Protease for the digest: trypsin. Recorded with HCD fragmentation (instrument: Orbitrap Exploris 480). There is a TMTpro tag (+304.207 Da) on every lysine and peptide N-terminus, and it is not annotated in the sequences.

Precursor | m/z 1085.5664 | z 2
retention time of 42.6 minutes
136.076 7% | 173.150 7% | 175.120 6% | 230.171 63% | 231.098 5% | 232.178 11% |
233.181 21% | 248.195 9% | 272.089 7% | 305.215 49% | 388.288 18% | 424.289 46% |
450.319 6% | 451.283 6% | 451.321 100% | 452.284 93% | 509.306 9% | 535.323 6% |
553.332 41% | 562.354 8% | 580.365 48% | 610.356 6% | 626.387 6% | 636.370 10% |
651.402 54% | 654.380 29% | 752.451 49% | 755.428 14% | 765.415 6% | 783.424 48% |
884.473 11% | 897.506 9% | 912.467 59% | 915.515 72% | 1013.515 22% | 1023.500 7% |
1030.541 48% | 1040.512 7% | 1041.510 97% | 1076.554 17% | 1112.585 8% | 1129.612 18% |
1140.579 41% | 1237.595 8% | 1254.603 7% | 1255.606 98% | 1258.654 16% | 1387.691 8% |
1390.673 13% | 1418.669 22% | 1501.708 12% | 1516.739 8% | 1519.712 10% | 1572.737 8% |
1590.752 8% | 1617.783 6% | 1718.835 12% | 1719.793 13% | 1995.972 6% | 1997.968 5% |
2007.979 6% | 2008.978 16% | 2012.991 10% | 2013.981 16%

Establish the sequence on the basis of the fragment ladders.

Precursor record: m/z 1085.5664 | charge 2+ | neutral mass 2169.118 Da.

y-ion ladder, read starting at the C-terminus, from H2O plus a proton (19.018):
y1 451.321: +432.303 = K(+304.21)
y2 580.365: +129.044 = E
y3 651.402: +71.037 = A
y4 752.451: +101.049 = T
y5 915.515: +163.064 = Y
y6 1030.541: +115.026 = D
y7 1129.612: +99.071 = V
y8 1258.654: +129.042 = E
y9 1387.691: +129.037 = E
y10 1516.739: +129.048 = E
y11 1617.783: +101.044 = T
y12 1718.835: +101.052 = T
What is left from the last y ion to MH+: 451.29 = F with the terminal +304.21

b series (read from the N-terminus; start 1.007, a proton):
b1 452.284: +451.277 = F with the terminal +304.21
b2 553.332: +101.048 = T
b3 654.380: +101.048 = T
b4 783.424: +129.044 = E
b5 912.467: +129.043 = E
b6 1041.510: +129.043 = E
b7 1140.579: +99.069 = V
b8 1255.606: +115.027 = D
b9 1418.669: +163.063 = Y
b10 1519.712: +101.043 = T
b11 1590.752: +71.040 = A
b12 1719.793: +129.041 = E
From the last b ion to the whole peptide (MH+ - H2O): 432.32 = K(+304.21)

This spectrum was matched to FTTEEEVDYTAEK, which has a computed mass of 2169.097 Da.

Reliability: near certain
Peaks accounted for: 451.321 -> y1, 580.365 -> y2, 651.402 -> y3, 752.451 -> y4, 915.515 -> y5, 1030.541 -> y6, 1129.612 -> y7, 1258.654 -> y8, 1387.691 -> y9, 1516.739 -> y10, 1617.783 -> y11, 1718.835 -> y12, 452.284 -> b1, 553.332 -> b2, 654.380 -> b3, 783.424 -> b4, 912.467 -> b5, 1041.510 -> b6, 1140.579 -> b7, 1255.606 -> b8, 1418.669 -> b9, 1519.712 -> b10, 1590.752 -> b11, 1719.793 -> b12, 562.354 -> y2-H2O, 897.506 -> y5-H2O, 1013.515 -> y6-NH3, 1112.585 -> y7-NH3, 535.323 -> b2-H2O, 636.370 -> b3-H2O, 765.415 -> b4-H2O, 1023.500 -> b6-H2O, 1237.595 -> b8-H2O, 1501.708 -> b10-H2O, 1572.737 -> b11-H2O, 424.289 -> a1, 626.387 -> a3, 755.428 -> a4, 884.473 -> a5, 1390.673 -> a9, 1076.554 -> precursor-H2O++, 231.098 -> int. TE, 136.076 -> Y immonium, 305.215 -> cleaved tag